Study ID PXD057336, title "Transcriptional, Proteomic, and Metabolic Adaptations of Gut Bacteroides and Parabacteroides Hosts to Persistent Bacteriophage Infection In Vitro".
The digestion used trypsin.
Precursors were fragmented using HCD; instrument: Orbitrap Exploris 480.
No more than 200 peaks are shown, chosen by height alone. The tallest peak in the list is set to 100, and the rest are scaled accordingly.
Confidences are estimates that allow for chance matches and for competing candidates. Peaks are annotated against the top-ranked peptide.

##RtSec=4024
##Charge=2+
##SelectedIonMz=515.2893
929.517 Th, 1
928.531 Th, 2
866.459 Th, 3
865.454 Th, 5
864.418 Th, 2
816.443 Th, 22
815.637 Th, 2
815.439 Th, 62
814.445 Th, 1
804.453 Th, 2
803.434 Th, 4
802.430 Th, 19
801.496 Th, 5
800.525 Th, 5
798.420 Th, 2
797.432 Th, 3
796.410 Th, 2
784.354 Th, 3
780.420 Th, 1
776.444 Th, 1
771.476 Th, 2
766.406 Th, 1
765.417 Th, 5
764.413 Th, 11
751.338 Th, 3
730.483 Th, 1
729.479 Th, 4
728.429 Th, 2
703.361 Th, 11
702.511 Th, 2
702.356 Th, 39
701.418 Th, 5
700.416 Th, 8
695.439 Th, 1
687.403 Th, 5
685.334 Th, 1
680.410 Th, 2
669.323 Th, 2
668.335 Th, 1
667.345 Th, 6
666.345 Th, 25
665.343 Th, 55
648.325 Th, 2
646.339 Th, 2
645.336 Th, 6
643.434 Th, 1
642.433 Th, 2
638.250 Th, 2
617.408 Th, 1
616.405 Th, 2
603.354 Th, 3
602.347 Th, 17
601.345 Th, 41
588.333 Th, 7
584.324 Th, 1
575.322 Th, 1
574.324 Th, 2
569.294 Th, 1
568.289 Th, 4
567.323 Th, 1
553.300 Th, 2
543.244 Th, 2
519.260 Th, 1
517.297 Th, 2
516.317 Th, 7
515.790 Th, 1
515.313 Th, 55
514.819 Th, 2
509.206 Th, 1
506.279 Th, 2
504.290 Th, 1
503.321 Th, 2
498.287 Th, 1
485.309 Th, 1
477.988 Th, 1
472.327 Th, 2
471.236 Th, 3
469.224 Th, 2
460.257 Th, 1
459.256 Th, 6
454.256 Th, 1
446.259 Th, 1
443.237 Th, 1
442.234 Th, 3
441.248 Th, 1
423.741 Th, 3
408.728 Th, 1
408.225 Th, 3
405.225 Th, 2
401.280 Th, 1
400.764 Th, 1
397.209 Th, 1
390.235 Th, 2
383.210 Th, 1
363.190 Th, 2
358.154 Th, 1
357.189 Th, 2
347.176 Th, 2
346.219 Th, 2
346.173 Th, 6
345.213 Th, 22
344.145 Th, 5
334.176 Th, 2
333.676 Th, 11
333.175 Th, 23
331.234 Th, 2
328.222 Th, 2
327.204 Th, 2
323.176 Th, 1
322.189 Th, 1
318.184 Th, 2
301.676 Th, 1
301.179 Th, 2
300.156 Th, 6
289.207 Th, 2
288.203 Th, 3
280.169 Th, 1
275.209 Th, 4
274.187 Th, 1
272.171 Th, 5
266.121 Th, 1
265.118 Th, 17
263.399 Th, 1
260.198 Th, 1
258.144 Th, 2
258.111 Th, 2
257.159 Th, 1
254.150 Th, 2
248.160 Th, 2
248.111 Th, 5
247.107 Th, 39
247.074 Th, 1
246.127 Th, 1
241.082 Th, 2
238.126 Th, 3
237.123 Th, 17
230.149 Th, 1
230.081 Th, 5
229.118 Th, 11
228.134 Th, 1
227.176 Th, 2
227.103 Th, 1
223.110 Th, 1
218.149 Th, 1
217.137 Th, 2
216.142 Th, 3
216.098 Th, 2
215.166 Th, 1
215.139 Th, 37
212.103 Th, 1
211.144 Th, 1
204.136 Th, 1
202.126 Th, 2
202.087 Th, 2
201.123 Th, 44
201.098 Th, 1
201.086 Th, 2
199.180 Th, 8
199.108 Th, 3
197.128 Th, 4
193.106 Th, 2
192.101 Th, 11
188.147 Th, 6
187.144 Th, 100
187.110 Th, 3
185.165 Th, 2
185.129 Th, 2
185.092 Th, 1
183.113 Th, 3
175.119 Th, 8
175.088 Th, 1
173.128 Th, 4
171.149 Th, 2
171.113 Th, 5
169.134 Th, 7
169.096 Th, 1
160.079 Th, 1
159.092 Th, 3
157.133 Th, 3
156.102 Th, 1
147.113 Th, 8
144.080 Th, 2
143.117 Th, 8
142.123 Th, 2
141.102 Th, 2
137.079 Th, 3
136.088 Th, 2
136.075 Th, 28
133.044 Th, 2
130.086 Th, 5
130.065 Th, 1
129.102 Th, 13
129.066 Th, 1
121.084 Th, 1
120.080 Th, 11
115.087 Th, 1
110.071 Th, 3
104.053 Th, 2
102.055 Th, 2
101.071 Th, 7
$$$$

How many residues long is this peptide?
Its length is 9 residues.

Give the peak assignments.
129.102 = y1-H2O | 130.086 = y1-NH3 | 147.113 = y1 | 159.092 = imm(W) | 187.144 = a2 | 188.147 = a2 isotope | 197.128 = b2-H2O | 215.139 = b2 | 216.142 = b2 isotope | 230.149 = y2-H2O | 248.160 = y2 | 327.204 = y3-H2O | 328.222 = b3 | 345.213 = y3 | 346.219 = y3 isotope | 357.189 = int LGW | 408.225 = y7^2 | 408.728 = y7^2 isotope | 441.248 = y4-H2O | 442.234 = y4-NH3 | 443.237 = y4-NH3 isotope | 459.256 = y4 | 460.257 = y4 isotope | 471.236 = int LGWN | 506.279 = prec-H2O^2 | 645.336 = y5 | 646.339 = y5 isotope | 668.335 = b6-NH3 | 685.334 = y6-NH3 | 702.356 = y6 | 703.361 = y6 isotope | 764.413 = b7-H2O | 765.417 = b7-H2O isotope | 797.432 = y7-H2O | 798.420 = y7-NH3 | 815.439 = y7 | 816.443 = y7 isotope | 865.454 = b8-H2O | 866.459 = b8-H2O isotope | 928.531 = y8

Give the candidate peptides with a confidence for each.
1. TLLGWNPTK, 0.99

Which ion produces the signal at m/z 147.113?
Assignment for m/z 147.113: y1, i.e. the last residue (K), charge 1+.